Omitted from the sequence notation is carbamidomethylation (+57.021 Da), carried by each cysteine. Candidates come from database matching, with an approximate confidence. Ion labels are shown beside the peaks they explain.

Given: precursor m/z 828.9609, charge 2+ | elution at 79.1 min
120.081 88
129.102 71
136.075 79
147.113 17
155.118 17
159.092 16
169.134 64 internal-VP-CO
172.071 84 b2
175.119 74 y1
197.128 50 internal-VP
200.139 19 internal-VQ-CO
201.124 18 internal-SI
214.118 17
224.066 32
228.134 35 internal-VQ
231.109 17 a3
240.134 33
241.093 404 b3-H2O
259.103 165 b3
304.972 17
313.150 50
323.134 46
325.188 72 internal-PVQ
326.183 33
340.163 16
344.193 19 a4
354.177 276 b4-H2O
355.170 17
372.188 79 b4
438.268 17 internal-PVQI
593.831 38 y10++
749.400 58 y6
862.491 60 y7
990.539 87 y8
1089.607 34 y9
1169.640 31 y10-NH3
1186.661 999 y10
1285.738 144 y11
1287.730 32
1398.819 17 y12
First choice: NGSIVPVQITCSLLR [0.99]
Elemental formula: C71H125N21O22S | Theoretical neutral mass: 1655.9029 Da | Matched intensity: 83% | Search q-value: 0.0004 | Source protein: UMP-CMP kinase (DPMN_073872, A0A9D4BMS1) | Protein positions: 60-74 | Measured neutral mass: 1655.907 Da | Residues whose order the peaks leave open: N1-G2, T10-L14

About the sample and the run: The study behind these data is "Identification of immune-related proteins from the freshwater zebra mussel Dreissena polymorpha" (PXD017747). The material is from Dreissena polymorpha. The proteins were cleaved with trypsin. Acquisition instrument: Q Exactive HF.